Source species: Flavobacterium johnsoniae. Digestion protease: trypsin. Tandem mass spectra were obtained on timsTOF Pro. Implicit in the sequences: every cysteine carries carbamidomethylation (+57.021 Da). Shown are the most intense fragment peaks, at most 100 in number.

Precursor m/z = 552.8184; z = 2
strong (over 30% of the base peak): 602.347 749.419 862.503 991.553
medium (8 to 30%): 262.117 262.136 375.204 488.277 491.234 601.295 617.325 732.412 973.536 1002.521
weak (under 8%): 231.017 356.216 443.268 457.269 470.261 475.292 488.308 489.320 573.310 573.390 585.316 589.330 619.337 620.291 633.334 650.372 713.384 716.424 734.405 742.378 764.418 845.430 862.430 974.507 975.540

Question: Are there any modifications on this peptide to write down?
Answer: Modifications to report: none.

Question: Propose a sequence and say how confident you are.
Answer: IELFNILDK
Conf.: 99%

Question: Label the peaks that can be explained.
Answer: 262.136 -> y2 +DK | 488.308 -> y4 +IL | 602.347 -> y5 +N | 749.419 -> y6 +F | 862.503 -> y7 +L | 991.553 -> y8 +E | 356.216 -> b3 +IEL | 617.325 -> b5 +FN | 585.316 -> y5-NH3 | 973.536 -> y8-H2O | 974.507 -> y8-NH3 | 713.384 -> b6-NH3 | 589.330 -> a5 | 262.117 -> int. FN | 375.204 -> int. LFN

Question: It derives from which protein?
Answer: Uncharacterized protein (BKM63_17995, A0A1J7BPX6), residues 40 to 48; number of other genes with the same peptide: 1.

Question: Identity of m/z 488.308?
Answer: The signal at m/z 488.308 corresponds to y4, namely the last 4 residues (ILDK), charge 1+.

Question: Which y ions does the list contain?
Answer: y2, y4, y5, y6, y7 and y8.

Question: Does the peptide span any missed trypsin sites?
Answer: Missed cleavages: none.